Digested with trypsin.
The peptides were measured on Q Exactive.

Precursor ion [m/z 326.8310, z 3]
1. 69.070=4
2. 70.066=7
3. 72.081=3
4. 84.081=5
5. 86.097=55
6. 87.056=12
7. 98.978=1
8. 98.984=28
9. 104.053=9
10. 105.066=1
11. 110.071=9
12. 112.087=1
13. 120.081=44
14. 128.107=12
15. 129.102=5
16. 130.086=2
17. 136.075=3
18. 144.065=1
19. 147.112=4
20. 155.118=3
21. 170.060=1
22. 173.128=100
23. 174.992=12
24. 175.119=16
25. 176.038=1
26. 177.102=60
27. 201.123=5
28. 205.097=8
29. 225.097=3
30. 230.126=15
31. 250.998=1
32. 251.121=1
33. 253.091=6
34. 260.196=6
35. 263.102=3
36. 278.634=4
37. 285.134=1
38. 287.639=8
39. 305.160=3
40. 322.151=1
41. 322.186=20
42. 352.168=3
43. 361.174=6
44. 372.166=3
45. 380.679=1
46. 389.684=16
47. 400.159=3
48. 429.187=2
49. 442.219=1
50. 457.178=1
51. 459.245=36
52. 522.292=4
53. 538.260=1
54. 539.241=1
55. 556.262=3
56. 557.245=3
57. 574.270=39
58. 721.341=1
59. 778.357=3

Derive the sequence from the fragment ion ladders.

Charge 3+ and m/z 326.8310 put the neutral mass of the precursor at 977.471 Da.

y ladder from the C-terminus, baseline water + proton = 19.018:
y1 175.119: +156.101 = R
y2 322.186: +147.067 = F
y3 459.245: +137.059 = H
y4 574.270: +115.025 = D
y5 721.341: +147.071 = F
y6 778.357: +57.016 = G
Going from the last y ion to the whole peptide (MH+): 200.12 = tentatively L/I + S, or T + V, order unknown

Partial sequence: [200.12]GFDHFR.

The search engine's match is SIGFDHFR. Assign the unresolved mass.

SI accounts for the 200.12 gap (calc. 200.116).
Its calculated mass is 977.472 Da, and the precursor gives 977.471.

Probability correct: 0.99
Peak annotations: a2 173.13, internal GF-CO 177.10, imm(L/I) 86.10, imm(F) 120.08, y4 574.27, y3 459.25, y2 322.19, y6^2 389.68, y1 175.12, y3^2 230.13, imm(H) 110.07, internal GF 205.10, y4^2 287.64, internal DH 253.09, y5^2 361.17, b2 201.12, y4-H2O^2 278.63, y6 778.36, y4-NH3 557.25, internal FD 263.10, y4-H2O 556.26, y5-H2O^2 352.17, internal DH-CO 225.10, y2-NH3 305.16, internal FDH 400.16, imm(R-NH3) 112.09, internal HF 285.13, y5 721.34, y6-H2O^2 380.68, internal GFDH 457.18, y3-NH3 442.22